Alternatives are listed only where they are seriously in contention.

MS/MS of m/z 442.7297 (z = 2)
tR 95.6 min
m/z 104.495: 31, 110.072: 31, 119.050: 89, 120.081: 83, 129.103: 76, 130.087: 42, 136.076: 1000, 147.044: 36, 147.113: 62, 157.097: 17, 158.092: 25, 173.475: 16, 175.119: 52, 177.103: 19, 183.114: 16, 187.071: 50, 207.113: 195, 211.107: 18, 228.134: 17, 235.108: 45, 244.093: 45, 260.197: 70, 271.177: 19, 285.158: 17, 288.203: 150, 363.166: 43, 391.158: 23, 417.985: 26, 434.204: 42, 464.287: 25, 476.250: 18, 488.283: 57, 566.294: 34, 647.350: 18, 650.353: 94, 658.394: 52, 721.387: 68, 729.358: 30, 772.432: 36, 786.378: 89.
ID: YAGEGFLK
Probability: 0.99
Could also be: none found
Mods: none
Formula: C42H61N9O12
Calculated monoisotopic mass: 883.4440 Da
Mass error: +1.0 ppm
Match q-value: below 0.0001
Source protein: Fructose-1,6-bisphosphate aldolase (fba, A0ABR4R8W4)
Neutral mass: 883.445 Da
Residues whose order the peaks leave open: G3-E4, G5-F6
Ions assigned:
136.076	immonium Y
207.113	a2
650.353	y6
120.081	immonium F
129.103	y1-H2O
260.197	y2
721.387	y7
147.113	y1
187.071	GE internal
244.093	GEG internal
235.108	b2
130.087	y1-NH3
464.287	y4
391.158	GEGF internal

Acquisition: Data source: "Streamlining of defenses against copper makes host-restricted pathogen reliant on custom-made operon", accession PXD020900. The sample comes from Bordetella bronchiseptica. Cleaved with trypsin. Instrument | Q Exactive.